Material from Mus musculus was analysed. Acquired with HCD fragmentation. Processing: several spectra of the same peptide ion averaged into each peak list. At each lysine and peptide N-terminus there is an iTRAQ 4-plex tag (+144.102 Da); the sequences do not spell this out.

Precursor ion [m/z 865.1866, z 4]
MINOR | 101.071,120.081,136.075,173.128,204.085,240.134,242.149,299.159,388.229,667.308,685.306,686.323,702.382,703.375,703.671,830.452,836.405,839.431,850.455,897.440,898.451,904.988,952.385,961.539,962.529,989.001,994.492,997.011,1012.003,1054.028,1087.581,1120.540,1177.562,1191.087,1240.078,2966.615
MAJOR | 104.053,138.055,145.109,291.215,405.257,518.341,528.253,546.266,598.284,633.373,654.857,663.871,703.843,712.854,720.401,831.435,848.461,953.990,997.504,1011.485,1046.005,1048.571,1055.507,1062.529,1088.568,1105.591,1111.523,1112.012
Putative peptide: TGSSS(ph)PPGGLSKPGSQLDSMLGSLQSDLNK
Estimated confidence: tentative, 55%
Close rivals: TGSS(ph)SPPGGLSKPGSQLDSMLGSLQSDLNK, doubtful, 25%; TGS(ph)SSPPGGLSKPGSQLDSMLGSLQSDLNK, doubtful, 10%; T(ph)GSSSPPGGLSKPGSQLDSMLGSLQSDLNK, doubtful, 5%
Same sequence; the site is what is uncertain.
From protein: Paxillin (Pxn, Q8VI36)
Annotation for the leading candidate:
immonium Q 101.071
immonium M 104.053
whole tag 145.109
internal QL 242.149
y1+ 291.215
y2-NH3+ 388.229
y2+ 405.257
y3+ 518.341
b5-H3PO4+ 546.266
internal PGSQLD 598.284
y4+ 633.373
b12-H3PO4++ 663.871
y5-H2O+ 702.382
y5-NH3+ 703.375
b12-H2O++ 703.843
b12++ 712.854
y5+ 720.401
y6-H2O+ 830.452
y6-NH3+ 831.435
y6+ 848.461
b16++ 897.440
b17-H3PO4++ 904.988
b9+ 952.385
b17++ 953.990
y7+ 961.539
y7+ 13C 962.529
y26+++ 994.492
b18++ 1011.485
b18++ 13C 1012.003
b19-H2O++ 1046.005
y8+ 1048.571
y9-H2O+ 1087.581
y9-NH3+ 1088.568
y9+ 1105.591
b20-H2O++ 1111.523
b20-NH3++ 1112.012
b20++ 1120.540
b23-H2O++ 1240.078